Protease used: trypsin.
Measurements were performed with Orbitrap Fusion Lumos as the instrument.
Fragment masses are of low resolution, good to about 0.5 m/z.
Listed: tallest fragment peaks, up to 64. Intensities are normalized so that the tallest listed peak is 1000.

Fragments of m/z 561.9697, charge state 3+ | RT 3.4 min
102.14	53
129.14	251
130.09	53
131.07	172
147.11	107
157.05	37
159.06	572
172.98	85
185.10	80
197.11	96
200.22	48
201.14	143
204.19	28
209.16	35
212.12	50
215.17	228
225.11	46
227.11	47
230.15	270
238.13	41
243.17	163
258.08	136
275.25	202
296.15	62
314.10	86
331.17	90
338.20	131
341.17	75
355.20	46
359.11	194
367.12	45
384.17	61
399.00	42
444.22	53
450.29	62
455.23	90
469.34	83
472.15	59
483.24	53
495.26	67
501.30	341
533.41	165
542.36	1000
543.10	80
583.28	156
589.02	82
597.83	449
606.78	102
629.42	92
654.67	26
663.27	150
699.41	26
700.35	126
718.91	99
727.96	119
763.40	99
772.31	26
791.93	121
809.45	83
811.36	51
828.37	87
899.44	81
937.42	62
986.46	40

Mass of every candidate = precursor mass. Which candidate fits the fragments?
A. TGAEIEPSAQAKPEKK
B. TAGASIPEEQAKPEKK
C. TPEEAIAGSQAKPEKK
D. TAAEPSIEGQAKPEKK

It is A, TGAEIEPSAQAKPEKK. Matched b and y fragment ions: 19 for A, 11 for B, 7 for C and 8 for D.

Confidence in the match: almost certain, 99%
Peak labels:
147.11 → y1
275.25 → y2
501.30 → y4
629.42 → y5
700.35 → y6
899.44 → y8
450.29 → y8^2+
986.46 → y9
542.36 → y10^2+
606.78 → y11^2+
663.27 → y12^2+
727.96 → y13^2+
763.40 → y14^2+
791.93 → y15^2+
159.06 → b2
230.15 → b3
359.11 → b4
472.15 → b5
129.14 → y1-H2O
483.24 → y4-H2O
533.41 → y10-H2O^2+
597.83 → y11-H2O^2+
718.91 → y13-H2O^2+
212.12 → b3-H2O
341.17 → b4-H2O
384.17 → b8-H2O^2+
131.07 → a2
331.17 → a4
444.22 → a5
583.28 → b6-H2O or b12-H2O^2+
828.37 → y7 or a9